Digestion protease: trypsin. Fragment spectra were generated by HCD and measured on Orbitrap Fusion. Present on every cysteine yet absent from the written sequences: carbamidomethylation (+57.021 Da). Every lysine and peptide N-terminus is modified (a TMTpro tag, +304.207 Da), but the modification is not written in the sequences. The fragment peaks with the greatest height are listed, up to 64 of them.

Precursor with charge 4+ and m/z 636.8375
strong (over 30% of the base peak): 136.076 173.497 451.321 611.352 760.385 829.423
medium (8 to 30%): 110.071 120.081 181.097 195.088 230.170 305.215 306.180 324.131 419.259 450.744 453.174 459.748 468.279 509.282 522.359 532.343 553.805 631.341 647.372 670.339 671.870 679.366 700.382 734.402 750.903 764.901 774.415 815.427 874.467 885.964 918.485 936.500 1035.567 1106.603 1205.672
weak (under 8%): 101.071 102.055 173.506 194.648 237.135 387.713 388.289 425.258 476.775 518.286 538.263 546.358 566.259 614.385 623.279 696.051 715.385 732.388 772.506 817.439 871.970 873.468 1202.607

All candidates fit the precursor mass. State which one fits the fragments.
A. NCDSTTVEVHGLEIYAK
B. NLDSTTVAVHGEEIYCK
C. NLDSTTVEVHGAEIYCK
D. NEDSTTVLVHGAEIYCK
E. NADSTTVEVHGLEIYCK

Best fit: B
b and y ions that find a matching peak: 3 for A, 20 for B, 14 for C, 9 for D and 9 for E.

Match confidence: 0.99
Interpreted peaks:
136.076: immonium Y
451.321: y1
829.423: b13^2
611.352: y2
110.071: immonium H
774.415: y3
1205.672: b9
764.901: b12^2
1106.603: b8
305.215: tag ion
306.180: y2^2
419.259: b1
453.174: int. HGEE
647.372: b3
885.964: b14^2
532.343: b2
1035.567: b7
734.402: b4
195.088: int. HG
671.870: b10^2
918.485: b6-H2O
936.500: b6
670.339: y8^2
324.131: int. HGE
700.382: b11^2
1202.607: y7
817.439: b5-H2O
102.055: immonium E
237.135: int. VH
387.713: y3^2